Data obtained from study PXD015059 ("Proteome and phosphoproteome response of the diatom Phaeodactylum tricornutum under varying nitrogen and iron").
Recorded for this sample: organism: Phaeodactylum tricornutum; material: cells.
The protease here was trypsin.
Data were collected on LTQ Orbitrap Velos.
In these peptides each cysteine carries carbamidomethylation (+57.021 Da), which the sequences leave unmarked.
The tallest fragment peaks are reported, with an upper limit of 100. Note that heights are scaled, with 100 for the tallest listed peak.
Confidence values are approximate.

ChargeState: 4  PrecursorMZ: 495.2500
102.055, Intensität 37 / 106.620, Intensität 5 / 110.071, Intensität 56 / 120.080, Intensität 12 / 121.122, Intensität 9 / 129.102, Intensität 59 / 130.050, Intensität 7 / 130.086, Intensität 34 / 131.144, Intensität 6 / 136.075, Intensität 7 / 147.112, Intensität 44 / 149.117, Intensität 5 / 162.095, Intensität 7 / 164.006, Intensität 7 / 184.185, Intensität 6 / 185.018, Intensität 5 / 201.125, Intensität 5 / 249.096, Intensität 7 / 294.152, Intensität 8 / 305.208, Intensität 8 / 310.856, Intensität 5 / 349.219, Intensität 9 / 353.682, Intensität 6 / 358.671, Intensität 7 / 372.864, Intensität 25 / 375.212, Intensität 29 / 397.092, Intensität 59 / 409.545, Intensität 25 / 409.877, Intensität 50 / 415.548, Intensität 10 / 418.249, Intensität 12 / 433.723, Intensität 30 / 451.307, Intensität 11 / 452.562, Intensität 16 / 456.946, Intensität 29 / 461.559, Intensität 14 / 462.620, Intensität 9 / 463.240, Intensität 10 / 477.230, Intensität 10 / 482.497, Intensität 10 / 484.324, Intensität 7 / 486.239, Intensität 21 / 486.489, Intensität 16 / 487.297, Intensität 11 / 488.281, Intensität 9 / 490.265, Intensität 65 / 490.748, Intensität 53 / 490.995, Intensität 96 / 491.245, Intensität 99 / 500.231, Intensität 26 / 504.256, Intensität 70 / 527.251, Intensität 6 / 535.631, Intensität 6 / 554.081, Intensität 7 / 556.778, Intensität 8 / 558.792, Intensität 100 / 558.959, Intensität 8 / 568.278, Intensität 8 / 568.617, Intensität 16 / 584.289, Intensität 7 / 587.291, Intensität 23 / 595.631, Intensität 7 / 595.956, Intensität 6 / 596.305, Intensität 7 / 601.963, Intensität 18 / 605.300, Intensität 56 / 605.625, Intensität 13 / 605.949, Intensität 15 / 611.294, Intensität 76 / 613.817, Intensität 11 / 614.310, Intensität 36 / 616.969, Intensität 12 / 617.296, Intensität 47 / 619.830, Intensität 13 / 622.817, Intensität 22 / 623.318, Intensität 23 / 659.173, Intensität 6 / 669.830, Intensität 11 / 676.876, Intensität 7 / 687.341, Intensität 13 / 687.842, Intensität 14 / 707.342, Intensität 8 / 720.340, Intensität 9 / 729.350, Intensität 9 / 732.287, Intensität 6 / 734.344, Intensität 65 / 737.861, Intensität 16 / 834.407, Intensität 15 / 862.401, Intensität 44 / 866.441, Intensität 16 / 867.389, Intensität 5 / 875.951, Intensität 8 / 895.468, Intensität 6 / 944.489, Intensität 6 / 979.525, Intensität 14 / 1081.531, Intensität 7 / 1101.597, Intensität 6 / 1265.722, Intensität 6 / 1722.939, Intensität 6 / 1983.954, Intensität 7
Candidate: RAFETEQHLSRPYSEK, almost certain, 99%
Modifications: none; Elemental formula: C86H132N26O28; Theoretical neutral mass: 1976.9704 Da; Intensity explained: 69%; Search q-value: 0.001; Neutral mass: 1976.971 Da; Residues whose order the peaks leave open: R1-A2, S10-R11, P12-S14
Fragment matches: E immonium = 102.055; H immonium = 110.071; F immonium = 120.080; y1-H2O = 129.102; y1-NH3 = 130.086; Y immonium = 136.075; y1 = 147.112; b5-H2O²⁺ = 294.152; b6-H2O²⁺ = 358.671; y9³⁺ = 372.864; b3 = 375.212; y10³⁺ = 415.548; y7²⁺ = 433.723; b11³⁺ = 452.562; b4-H2O = 486.239; y8²⁺ = 490.265; precursor-H2O⁴⁺ = 490.748; precursor-NH3⁴⁺ = 490.995; precursor-NH3⁴⁺ isotope = 491.245; b8²⁺ = 500.231; b4 = 504.256; b9²⁺ = 556.778; y9²⁺ = 558.792; b14³⁺ = 568.278; b14³⁺ isotope = 568.617; y14³⁺ = 584.289; b5-H2O = 587.291; b5 = 605.300; b15³⁺ = 611.294; y10-H2O²⁺ = 613.817; y10-NH3²⁺ = 614.310; y10²⁺ = 622.817; y10²⁺ isotope = 623.318; b11-NH3²⁺ = 669.830; y11²⁺ = 687.341; y11²⁺ isotope = 687.842; y12-NH3²⁺ = 729.350; b6 = 734.344; y12²⁺ = 737.861; a7 = 834.407; b7 = 862.401; y7 = 866.441; y8 = 979.525